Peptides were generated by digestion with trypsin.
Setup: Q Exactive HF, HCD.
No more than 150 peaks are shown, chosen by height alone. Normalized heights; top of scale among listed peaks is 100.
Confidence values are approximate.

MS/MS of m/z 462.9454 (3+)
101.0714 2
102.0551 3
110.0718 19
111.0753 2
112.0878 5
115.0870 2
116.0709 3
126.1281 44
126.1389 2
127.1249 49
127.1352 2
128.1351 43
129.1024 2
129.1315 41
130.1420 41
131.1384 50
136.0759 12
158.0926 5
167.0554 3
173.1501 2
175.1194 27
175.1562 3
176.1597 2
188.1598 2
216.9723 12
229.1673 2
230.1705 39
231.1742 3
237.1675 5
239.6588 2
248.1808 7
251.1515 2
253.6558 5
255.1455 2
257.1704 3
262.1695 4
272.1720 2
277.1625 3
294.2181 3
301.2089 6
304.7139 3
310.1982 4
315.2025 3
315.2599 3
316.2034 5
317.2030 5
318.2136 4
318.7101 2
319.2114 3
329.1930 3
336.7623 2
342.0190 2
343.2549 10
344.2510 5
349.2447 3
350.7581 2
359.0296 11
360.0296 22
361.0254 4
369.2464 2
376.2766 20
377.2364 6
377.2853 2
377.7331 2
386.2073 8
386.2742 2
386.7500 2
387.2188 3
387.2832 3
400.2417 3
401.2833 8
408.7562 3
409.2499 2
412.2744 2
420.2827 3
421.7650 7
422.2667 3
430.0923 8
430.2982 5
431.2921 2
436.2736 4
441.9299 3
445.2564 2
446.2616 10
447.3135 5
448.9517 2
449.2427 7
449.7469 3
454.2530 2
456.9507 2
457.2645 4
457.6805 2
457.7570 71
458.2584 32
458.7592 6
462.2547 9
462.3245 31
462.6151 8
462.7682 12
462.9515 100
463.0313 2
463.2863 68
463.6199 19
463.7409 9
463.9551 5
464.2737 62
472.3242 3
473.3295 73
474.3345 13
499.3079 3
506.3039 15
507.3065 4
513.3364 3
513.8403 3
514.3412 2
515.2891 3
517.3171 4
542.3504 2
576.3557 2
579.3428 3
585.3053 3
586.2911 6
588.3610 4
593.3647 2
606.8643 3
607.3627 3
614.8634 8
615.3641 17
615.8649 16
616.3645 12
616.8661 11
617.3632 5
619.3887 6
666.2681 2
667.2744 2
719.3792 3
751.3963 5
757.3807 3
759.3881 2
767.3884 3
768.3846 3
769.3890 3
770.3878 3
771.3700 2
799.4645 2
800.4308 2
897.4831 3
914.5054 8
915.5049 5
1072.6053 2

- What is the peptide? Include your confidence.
  [+229.1629]-RHLYDPK[+229.1629] (prob. 0.90)

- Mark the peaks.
  imm. H 110.0718
imm. H+i 111.0753
imm. R-17 112.0878
reporter ion 126.1281
reporter ion 127.1249
reporter ion 127.1352
reporter ion 128.1351
reporter ion 129.1315
reporter ion 130.1420
reporter ion 131.1384
imm. Y 136.0759
tag ion 230.1705
tag ion+i 231.1742
y2^2 237.1675
internal-HL 251.1515
b2-17^2 253.6558
b2^2 262.1695
b3-17^2 310.1982
b3^2 318.7101
y1 376.2766
b1 386.2742
b4^2 400.2417
b5-17^2 449.2427
b5-17^2+i 449.7469
precursor-18^3 456.9507
precursor-17^3 457.2645
b5^2 457.7570
b5^2+i 458.2584
b5^2+2i 458.7592
precursor^3 462.9515
precursor^3+i 463.2863
precursor^3+2i 463.6199
precursor^3+3i 463.9551
y2 473.3295
y2+i 474.3345
b2-17 506.3039
b2-17+i 507.3065
y3 588.3610
b3-17 619.3887
b5-17 897.4831
b5 914.5054
b5+i 915.5049

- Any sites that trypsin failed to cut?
  Yes: after R1 (1 in all).

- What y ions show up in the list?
  y1, y2 and y3.

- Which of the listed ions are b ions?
  b1, b2, b3, b4 and b5.